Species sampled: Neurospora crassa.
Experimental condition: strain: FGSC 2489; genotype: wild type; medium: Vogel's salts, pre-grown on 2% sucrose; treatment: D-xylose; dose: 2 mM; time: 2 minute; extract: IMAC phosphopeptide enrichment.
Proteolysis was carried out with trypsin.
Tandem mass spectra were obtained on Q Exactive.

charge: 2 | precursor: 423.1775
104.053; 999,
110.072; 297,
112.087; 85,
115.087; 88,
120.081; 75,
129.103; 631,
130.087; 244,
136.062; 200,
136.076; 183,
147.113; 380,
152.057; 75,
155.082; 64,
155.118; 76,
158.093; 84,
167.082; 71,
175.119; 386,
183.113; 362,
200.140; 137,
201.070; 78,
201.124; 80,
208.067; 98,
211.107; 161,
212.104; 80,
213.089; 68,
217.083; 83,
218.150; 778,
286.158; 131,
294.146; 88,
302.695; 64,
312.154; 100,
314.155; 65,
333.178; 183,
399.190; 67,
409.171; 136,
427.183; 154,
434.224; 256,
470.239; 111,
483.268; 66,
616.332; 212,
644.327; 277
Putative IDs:
* MS[Phospho]ITDAK (99%)
PTMs: phosphorylation on S2 | Bond coverage: 4 of 6 | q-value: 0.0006 | Protein: non-specific serine/threonine protein kinase (stk-5, Q7SBJ1) | Organism: Neurospora crassa | Observed mass: 844.340 Da
Identified fragments: [(104.053, "immonium M"), (129.103, "y1-H2O"), (130.087, "y1-NH3"), (147.113, "y1"), (200.140, "y2-H2O"), (201.070, "b2-H3PO4"), (201.124, "y2-NH3"), (217.083, "int. TD"), (218.150, "y2"), (314.155, "b3-H3PO4"), (333.178, "y3"), (434.224, "y4"), (616.332, "y6-H3PO4")]